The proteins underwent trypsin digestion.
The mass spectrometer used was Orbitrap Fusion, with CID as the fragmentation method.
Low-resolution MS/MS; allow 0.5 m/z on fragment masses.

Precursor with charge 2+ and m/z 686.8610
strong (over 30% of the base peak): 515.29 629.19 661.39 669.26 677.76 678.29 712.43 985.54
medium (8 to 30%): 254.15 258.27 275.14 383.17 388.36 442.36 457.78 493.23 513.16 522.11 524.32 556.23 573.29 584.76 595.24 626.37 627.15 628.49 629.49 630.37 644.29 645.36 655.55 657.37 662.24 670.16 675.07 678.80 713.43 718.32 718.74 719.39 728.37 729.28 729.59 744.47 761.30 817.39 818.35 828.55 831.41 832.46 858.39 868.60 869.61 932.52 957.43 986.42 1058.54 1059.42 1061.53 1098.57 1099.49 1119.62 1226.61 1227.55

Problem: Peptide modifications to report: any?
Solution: Modifications to report: none.

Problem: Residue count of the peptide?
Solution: 12 residues.

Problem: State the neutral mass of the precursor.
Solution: 1371.707 Da [(m/z − 1.00728) × 2].

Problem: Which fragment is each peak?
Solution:
m/z 275.14: y2
m/z 388.36: y3
m/z 556.23: y5
m/z 712.43: y7
m/z 1119.62: y10
m/z 254.15: b2
m/z 383.17: b3
m/z 661.39: b5
m/z 817.39: b7
m/z 985.54: b9
m/z 1098.57: b10
m/z 1226.61: b11
m/z 644.29: b5-NH3
m/z 678.29: precursor-H2O++
m/z 645.36: b5-NH3 iso1
m/z 662.24: b5 iso1
m/z 713.43: y7 iso1
m/z 818.35: b7 iso1
m/z 986.42: b9 iso1
m/z 1099.49: b10 iso1

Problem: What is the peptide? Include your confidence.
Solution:
1. RPEYDVGPALQK (98%)

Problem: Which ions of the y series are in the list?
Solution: y2, y3, y5, y7 and y10.

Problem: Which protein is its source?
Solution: ABC transporter domain-containing protein (AB1Y20_005507, A0AB34J6F6), residues 824 to 835.